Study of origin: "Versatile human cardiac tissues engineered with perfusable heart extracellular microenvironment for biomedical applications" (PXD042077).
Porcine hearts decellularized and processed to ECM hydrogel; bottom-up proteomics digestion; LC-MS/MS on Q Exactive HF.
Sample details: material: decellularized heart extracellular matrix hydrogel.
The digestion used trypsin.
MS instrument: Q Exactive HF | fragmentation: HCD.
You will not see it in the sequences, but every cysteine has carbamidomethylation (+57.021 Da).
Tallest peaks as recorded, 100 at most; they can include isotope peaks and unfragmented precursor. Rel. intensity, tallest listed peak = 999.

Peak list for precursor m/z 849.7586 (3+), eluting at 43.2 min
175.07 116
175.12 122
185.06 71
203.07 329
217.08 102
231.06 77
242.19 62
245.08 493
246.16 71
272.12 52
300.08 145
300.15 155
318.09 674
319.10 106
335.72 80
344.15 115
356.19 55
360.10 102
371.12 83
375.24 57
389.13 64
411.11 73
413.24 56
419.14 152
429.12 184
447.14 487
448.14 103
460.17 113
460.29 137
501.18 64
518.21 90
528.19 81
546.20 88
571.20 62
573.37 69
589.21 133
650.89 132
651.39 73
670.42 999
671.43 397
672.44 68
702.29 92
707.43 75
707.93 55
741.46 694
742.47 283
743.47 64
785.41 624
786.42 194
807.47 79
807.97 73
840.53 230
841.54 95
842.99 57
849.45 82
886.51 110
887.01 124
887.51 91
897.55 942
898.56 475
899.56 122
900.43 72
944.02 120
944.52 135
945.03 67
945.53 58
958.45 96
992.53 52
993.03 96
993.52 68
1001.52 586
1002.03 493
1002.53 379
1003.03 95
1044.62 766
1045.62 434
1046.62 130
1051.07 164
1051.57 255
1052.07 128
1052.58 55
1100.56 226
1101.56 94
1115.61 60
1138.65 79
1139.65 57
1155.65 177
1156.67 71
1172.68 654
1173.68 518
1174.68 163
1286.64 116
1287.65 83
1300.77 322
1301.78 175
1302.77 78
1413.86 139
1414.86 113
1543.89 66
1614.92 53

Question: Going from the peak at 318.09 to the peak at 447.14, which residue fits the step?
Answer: Gap: 129.05 | Match: glutamate (E) | Residue mass: 129.04

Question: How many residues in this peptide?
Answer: The peptide has 24 residues.

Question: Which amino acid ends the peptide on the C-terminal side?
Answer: R = arginine.

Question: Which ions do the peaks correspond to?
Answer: 175.12 [y1]; 246.16 [y2]; 460.29 [y4]; 573.37 [y5]; 670.42 [y6]; 335.72 [y6++]; 741.46 [y7]; 840.53 [y8]; 897.55 [y9]; 1044.62 [y10]; 1172.68 [y11]; 1300.77 [y12]; 650.89 [y12++]; 1413.86 [y13]; 707.43 [y13++]; 807.47 [y15++]; 842.99 [y16++]; 886.51 [y17++]; 944.02 [y18++]; 1051.07 [y20++]; 203.07 [b2]; 318.09 [b3]; 447.14 [b4]; 546.20 [b5]; 1155.65 [y11-NH3]; 992.53 [y19-H2O++]; 993.03 [y19-NH3++]; 185.06 [b2-H2O]; 300.08 [b3-H2O]; 429.12 [b4-H2O]; 528.19 [b5-H2O]; 175.07 [a2]; 419.14 [a4]; 518.21 [a5]; 217.08 [internal-DE-CO]; 231.06 [internal-DD]; 242.19 [internal-LK]; 245.08 [internal-DE]; 272.12 [internal-AAE]; 344.15 [internal-DEV]; 360.10 [internal-DDE]; 389.13 [internal-DDSA]; 319.10 [b3 13C]; 448.14 [b4 13C]; 651.39 [y12++ 13C]; 671.43 [y6 13C]; 672.44 [y6 13C2]; 707.93 [y13++ 13C]; 742.47 [y7 13C]; 743.47 [y7 13C2]; 807.97 [y15++ 13C]; 887.01 [y17++ 13C]; 887.51 [y17++ 13C2]; 898.56 [y9 13C]; 899.56 [y9 13C2]; 944.52 [y18++ 13C]; 945.03 [y18++ 13C2]; 945.53 [y18++ 13C3]; 1045.62 [y10 13C]; 1046.62 [y10 13C2]; 1051.57 [y20++ 13C]; 1052.07 [y20++ 13C2]; 1052.58 [y20++ 13C3]; 1156.67 [y11-NH3 13C]; 1173.68 [y11 13C]; 1174.68 [y11 13C2]; 1301.78 [y12 13C]; 1302.77 [y12 13C2]; 1414.86 [y13 13C]

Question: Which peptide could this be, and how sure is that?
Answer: {"SDDEVDDSAAELKQFGVAPLTIAR": "near certain, 99%"}
Probably co-isolated: LGELWVTDPTPDSLR [z=2] - 300.15 [b3]; 375.24 [y3]; 413.24 [b4]; 785.41 [y7]; 1100.56 [y10]; 1286.64 [y11]